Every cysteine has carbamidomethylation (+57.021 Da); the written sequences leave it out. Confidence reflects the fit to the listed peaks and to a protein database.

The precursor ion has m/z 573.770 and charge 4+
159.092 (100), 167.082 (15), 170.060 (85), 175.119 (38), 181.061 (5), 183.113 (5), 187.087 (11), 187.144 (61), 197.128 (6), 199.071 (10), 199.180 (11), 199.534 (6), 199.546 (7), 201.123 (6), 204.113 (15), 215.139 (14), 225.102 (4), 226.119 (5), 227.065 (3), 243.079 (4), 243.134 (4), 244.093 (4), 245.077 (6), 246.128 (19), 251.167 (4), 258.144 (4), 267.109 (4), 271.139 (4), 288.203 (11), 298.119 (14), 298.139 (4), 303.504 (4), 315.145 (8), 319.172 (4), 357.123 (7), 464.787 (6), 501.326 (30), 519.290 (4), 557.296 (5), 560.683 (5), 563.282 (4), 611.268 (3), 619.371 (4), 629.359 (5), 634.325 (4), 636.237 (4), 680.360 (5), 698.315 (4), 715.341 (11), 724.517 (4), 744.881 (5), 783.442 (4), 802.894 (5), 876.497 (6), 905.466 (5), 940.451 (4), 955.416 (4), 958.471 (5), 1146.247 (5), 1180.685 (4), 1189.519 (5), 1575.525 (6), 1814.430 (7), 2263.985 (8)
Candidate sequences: {"WQMNEDEMANDKLADGIRR": "90%"}
PTMs: none; Calculated monoisotopic mass: 2291.0423 Da; Bonds covered: 6 of 18; Species: Schistosoma mansoni
Fragment assignments:
159.092 100 imm. W
167.082 15 ?
170.060 85 ?
175.119 38 y(1)
181.061 5 ?
183.113 5 ?
187.087 11 ?
187.144 61 ?
197.128 6 ?
199.071 10 ?
199.180 11 ?
199.534 6 ?
199.546 7 ?
201.123 6 ?
204.113 15 ?
215.139 14 ?
225.102 4 ?
226.119 5 ?
227.065 3 ?
243.079 4 ?
243.134 4 ?
244.093 4 internal-ADG
245.077 6 ?
246.128 19 ?
251.167 4 y(4) 2+
258.144 4 ?
267.109 4 ?
271.139 4 ?
288.203 11 ?
298.119 14 b(2)-NH3
298.139 4 ?
303.504 4 ?
315.145 8 b(2)
319.172 4 ?
357.123 7 ?
464.787 6 y(8) 2+
501.326 30 y(4)
519.290 4 ?
557.296 5 ?
560.683 5 ?
563.282 4 ?
611.268 3 ?
619.371 4 ?
629.359 5 ?
634.325 4 ?
636.237 4 ?
680.360 5 y(12) 2+
698.315 4 ?
715.341 11 ?
724.517 4 ?
744.881 5 y(13) 2+
783.442 4 y(7)-NH3
802.894 5 ?
876.497 6 ?
905.466 5 ?
940.451 4 ?
955.416 4 ?
958.471 5 ?
1146.247 5 ?
1180.685 4 ?
1189.519 5 ?
1575.525 6 ?
1814.430 7 ?
2263.985 8 ?

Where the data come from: The sample was taken from Schistosoma mansoni. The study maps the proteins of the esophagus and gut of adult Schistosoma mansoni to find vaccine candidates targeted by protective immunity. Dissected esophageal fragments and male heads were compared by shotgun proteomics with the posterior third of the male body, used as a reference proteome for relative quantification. The sample: material: esophageal fragment; time: adult, 45 days after mouse infection. The proteins underwent trypsin digestion.